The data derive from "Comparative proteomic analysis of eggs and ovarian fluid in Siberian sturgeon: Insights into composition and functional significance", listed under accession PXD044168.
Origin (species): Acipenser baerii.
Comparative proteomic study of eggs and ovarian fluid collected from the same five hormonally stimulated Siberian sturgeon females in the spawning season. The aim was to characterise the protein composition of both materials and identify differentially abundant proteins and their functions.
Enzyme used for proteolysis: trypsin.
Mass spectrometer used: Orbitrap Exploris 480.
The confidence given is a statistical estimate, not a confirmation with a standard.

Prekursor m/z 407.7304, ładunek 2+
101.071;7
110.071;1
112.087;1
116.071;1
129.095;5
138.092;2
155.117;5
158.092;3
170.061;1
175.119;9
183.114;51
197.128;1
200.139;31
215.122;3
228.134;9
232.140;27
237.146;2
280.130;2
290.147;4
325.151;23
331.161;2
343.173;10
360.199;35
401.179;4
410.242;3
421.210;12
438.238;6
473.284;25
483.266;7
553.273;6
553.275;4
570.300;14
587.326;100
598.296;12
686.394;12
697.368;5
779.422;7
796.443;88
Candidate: QVNLQGR (near certain)
Modified residues: none
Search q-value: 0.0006
Precursor neutral mass: 813.446 Da
Fragment assignments:
101.071;7 a(1)
110.071;1 n/a
112.087;1 R-NH3 immonium
116.071;1 n/a
129.095;5 n/a
138.092;2 n/a
155.117;5 n/a
158.092;3 y(1)-NH3
170.061;1 n/a
175.119;9 y(1)
183.114;51 n/a
197.128;1 n/a
200.139;31 a(2)
215.122;3 n/a
228.134;9 b(2)
232.140;27 y(2)
237.146;2 y(4)++
280.130;2 n/a
290.147;4 n/a
325.151;23 b(3)-NH3
331.161;2 n/a
343.173;10 y(3)-NH3
360.199;35 y(3)
401.179;4 n/a
410.242;3 n/a
421.210;12 n/a
438.238;6 b(4)-NH3
473.284;25 y(4)
483.266;7 n/a
553.273;6 n/a
553.275;4 n/a
570.300;14 y(5)-NH3
587.326;100 y(5)
598.296;12 n/a
686.394;12 y(6)
697.368;5 n/a
779.422;7 n/a
796.443;88 n/a